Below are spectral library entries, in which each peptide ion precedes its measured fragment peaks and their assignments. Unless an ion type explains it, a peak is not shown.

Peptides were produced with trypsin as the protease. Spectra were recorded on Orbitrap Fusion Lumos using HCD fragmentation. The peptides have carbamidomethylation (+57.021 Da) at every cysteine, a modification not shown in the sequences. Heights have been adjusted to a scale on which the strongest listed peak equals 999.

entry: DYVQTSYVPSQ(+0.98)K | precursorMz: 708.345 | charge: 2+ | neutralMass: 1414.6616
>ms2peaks
	460.244 999 y4
	251.105 881 a2
	279.100 595 b2
	910.460 254 y8
	136.077 213 immonium Y
	1038.523 153 y9
	378.169 139 b3
	809.414 139 y7
	442.236 127 y4-H2O
	559.309 118 y5
	488.219 83 b4-H2O
	129.103 81 y1-H2O
	363.190 80 y3
	722.380 76 y6
	1021.493 72 y9-NH3
	228.136 68 int VQ
	314.136 67 int PSQ(+0.98)
	276.159 65 y2
	510.757 63 y9-H2O^2+
	258.146 62 y2-H2O
	189.088 59 int TS
	185.093 54 int PS
	1137.593 54 y10
	345.180 50 y3-H2O
	296.126 47 int PSQ(+0.98)-H2O
	147.114 47 y1
Confidence in the match: 99%

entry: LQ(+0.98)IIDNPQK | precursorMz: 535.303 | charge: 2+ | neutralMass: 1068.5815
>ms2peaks
	827.470 999 y7
	243.136 977 b2
	215.141 845 a2
	714.384 720 y6
	372.228 648 y3
	601.298 504 y5
	486.271 344 y4
	956.512 261 y8
	226.120 240 int PQ
	129.103 196 y1-H2O
	199.182 127 int II-CO
	147.114 117 y1
	938.505 92 y8-H2O
	469.245 89 y4-NH3
	356.220 77 b3
	584.266 69 y5-NH3
	258.147 61 y2-NH3
	354.217 59 y3-H2O
	456.251 58 int IIDN
	130.087 58 y1-NH3
	275.173 50 y2
	810.443 48 y7-NH3
	355.202 46 y3-NH3
	257.164 44 y2-H2O
	227.176 41 int II
Confidence in the match: 99%